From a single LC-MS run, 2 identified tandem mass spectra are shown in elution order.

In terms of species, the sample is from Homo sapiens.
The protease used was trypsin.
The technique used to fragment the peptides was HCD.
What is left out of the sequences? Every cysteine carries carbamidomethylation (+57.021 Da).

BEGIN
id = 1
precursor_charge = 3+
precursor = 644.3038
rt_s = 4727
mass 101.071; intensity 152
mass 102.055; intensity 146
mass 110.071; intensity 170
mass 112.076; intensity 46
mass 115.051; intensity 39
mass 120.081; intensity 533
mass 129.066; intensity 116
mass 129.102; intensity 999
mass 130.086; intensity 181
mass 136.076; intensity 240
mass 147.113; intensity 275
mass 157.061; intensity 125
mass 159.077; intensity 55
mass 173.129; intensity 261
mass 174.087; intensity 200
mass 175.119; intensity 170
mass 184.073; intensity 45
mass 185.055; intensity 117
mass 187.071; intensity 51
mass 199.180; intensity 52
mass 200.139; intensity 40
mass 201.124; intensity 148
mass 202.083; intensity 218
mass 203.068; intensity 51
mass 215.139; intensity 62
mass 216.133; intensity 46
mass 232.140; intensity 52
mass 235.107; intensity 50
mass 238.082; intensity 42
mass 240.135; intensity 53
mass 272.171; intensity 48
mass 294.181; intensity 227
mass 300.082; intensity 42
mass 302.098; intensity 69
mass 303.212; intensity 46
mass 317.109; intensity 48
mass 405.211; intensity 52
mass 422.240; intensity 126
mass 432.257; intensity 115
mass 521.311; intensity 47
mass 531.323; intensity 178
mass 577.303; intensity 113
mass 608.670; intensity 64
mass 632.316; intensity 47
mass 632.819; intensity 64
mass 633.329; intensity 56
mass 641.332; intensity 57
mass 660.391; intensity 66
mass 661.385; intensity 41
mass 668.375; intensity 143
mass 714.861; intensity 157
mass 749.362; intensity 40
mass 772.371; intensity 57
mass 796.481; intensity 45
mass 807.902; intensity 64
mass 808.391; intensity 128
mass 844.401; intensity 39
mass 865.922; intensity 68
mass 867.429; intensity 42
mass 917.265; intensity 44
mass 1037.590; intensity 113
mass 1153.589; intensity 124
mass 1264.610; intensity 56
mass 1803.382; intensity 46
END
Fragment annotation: 101.071 immonium Q | 102.055 immonium E | 120.081 immonium F | 129.102 y1-18 | 130.086 y1-17 | 147.113 y1 | 159.077 int(DA-28) | 174.087 a2 | 184.073 b2-18 | 185.055 b2-17 | 187.071 int(DA) | 202.083 b2 | 203.068 int(SD) | 294.181 y2 | 300.082 b3-17 | 302.098 int(DAD) | 317.109 b3 | 405.211 y3-17 | 422.240 y3 | 521.311 y4 | 577.303 y9^2 | 632.819 y10-17^2 | 641.332 y10^2 | 668.375 y5 | 714.861 y11^2 | 772.371 y12^2 | 796.481 y6 | 807.902 y13^2 | 1153.589 y9
Rank 1: NSDADFQNNEKFVQFK [0.99]
Chemical formula: C85H123N23O29; Mass error: +2.0 ppm; Protein match: E3 SUMO-protein ligase NSE2 (NSMCE2, Q96MF7)

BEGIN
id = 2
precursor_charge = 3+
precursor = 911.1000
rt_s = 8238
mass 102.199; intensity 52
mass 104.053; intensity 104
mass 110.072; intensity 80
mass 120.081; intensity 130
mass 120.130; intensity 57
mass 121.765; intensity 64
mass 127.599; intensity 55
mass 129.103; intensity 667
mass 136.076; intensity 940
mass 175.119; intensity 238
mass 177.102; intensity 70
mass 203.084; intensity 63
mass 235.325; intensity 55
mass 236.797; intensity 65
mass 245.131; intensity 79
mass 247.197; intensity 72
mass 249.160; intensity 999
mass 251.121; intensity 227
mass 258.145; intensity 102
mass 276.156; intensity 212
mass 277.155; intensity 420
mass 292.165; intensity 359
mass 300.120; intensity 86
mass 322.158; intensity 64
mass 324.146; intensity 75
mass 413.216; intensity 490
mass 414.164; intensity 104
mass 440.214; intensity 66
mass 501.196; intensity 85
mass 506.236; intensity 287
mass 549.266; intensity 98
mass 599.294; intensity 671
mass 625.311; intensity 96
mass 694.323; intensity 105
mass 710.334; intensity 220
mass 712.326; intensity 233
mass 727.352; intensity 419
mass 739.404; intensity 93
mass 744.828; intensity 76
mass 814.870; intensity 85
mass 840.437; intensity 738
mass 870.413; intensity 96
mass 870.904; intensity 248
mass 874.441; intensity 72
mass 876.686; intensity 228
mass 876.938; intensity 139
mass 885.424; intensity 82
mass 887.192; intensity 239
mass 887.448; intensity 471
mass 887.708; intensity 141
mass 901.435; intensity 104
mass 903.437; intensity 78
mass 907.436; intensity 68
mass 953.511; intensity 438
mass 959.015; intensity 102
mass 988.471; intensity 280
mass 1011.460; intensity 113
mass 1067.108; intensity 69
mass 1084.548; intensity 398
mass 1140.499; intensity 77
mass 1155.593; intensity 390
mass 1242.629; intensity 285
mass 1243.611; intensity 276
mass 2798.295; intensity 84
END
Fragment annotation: 104.053 immonium M | 110.072 immonium H | 120.081 immonium F | 129.103 y1-18 | 136.076 immonium Y | 203.084 int(AM) | 245.131 int(ML) | 249.160 a2 | 258.145 y2-18 | 276.156 y2 | 277.155 b2 | 292.165 int(YK) | 300.120 int(PSD) | 324.146 int(WH) | 413.216 y3 | 414.164 int(PSDN) | 440.214 b3 | 501.196 int(PSDNS) | 599.294 y4 | 710.334 y5-17 | 727.352 y5 | 744.828 b13^2 | 814.870 b15-18^2 | 840.437 y6 | 901.435 b7 | 953.511 y7 | 988.471 b8 | 1084.548 y8 | 1155.593 y9 | 1242.629 y10
Rank 1: YIYKGFESPSDNSSAMLLQWHEK via the M+1 peak [0.90]
Chemical formula: C124H180N30O38S; Protein match: Actin-related protein 2/3 complex subunit 5 (ARPC5, O15511)